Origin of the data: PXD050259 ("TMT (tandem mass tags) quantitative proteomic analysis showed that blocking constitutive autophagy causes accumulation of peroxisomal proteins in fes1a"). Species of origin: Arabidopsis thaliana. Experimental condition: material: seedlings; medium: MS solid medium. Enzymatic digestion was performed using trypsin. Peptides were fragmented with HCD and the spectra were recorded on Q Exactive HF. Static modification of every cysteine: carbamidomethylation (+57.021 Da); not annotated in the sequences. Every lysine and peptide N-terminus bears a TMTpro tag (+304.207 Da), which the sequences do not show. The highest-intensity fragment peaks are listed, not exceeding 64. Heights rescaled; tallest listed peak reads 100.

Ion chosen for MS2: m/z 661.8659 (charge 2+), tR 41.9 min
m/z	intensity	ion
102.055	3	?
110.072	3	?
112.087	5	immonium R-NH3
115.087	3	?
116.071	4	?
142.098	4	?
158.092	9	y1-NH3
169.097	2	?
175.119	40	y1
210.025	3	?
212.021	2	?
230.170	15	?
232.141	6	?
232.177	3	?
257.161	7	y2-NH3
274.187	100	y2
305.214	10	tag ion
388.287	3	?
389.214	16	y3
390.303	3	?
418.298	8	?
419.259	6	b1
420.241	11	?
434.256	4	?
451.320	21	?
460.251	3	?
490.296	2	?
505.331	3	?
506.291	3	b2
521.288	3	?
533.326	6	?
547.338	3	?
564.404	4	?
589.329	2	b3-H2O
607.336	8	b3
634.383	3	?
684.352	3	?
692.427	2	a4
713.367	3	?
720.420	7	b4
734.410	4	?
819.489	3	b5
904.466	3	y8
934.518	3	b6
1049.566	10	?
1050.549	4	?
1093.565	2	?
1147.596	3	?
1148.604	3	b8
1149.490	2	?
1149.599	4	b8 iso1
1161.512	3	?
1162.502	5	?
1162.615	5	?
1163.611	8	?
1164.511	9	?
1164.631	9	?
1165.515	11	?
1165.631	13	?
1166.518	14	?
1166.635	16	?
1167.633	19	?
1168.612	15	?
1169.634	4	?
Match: NSTLVDDVR
Probability: 0.99
PTMs: only the fixed ones
Chemical formula: C49[13C]7H96N14[15N]2O20
Theoretical neutral mass: 1321.7162 Da
Precursor error: +0.8 ppm
Intensity explained: 45%
Bond coverage: 8 of 8
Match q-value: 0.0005
Residues the ladder does not order: none